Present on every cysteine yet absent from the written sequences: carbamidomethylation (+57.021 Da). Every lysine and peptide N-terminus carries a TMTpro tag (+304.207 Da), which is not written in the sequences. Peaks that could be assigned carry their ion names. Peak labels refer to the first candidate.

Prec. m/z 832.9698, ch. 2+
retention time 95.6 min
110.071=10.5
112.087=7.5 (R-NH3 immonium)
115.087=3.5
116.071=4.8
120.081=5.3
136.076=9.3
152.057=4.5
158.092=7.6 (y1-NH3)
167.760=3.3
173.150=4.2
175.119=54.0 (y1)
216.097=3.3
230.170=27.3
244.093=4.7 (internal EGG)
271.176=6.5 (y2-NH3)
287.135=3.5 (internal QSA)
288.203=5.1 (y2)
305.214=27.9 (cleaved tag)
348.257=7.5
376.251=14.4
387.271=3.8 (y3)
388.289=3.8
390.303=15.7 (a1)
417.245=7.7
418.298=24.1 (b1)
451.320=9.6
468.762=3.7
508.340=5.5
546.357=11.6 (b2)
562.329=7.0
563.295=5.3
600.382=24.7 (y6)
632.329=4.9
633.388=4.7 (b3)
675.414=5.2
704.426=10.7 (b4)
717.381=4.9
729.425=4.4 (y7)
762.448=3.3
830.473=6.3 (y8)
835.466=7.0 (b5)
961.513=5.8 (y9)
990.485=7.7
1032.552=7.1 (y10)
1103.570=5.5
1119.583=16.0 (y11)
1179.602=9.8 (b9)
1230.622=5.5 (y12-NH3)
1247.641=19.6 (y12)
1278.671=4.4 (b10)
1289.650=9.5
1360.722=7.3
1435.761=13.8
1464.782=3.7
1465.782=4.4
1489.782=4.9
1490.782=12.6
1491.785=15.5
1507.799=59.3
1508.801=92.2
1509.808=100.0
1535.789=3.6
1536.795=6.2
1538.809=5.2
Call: LQSAMTEGGVVLR (0.99)
Formula: C65[13C]7H126N18[15N]2O22S | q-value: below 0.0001 | Order taken from the database: none

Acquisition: Organism(s): Homo sapiens. The peptides result from digestion with trypsin. Precursors were fragmented using HCD; instrument: Orbitrap Exploris 480.